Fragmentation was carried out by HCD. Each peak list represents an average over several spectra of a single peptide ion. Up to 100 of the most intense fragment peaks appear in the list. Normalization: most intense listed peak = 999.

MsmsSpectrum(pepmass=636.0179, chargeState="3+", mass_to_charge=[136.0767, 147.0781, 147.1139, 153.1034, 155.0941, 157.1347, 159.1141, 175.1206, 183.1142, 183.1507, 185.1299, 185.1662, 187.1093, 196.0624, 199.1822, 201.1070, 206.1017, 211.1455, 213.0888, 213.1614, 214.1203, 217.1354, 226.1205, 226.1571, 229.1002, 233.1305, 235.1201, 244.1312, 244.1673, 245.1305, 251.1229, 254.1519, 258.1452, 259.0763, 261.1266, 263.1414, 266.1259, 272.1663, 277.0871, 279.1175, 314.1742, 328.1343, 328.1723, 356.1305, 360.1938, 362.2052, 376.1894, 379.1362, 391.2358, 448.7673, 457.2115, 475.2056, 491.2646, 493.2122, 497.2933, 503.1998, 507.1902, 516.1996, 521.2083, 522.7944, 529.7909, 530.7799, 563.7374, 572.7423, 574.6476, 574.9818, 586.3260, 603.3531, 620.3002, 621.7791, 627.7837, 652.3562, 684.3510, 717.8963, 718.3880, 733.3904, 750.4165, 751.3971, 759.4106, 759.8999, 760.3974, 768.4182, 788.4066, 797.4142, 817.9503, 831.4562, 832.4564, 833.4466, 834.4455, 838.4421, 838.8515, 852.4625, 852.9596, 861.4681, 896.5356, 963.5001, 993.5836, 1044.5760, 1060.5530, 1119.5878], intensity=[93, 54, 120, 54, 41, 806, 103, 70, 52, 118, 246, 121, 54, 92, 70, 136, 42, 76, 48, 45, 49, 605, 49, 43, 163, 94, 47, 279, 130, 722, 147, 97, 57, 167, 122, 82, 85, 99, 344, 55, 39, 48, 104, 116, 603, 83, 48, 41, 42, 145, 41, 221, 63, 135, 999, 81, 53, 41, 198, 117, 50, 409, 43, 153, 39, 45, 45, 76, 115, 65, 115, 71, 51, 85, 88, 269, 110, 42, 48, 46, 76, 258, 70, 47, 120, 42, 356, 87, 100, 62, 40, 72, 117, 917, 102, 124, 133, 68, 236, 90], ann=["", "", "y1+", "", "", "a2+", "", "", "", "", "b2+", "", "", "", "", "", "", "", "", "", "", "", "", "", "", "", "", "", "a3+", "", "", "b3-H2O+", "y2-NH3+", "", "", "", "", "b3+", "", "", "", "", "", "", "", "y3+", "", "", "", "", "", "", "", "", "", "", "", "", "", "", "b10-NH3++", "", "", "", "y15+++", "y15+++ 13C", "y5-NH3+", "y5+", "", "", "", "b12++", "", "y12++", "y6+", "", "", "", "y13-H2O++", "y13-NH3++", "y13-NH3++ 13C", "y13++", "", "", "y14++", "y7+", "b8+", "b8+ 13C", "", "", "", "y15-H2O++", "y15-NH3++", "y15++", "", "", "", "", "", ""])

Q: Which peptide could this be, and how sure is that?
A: AISVTGFRDKLDQLSQK (firm, 99%)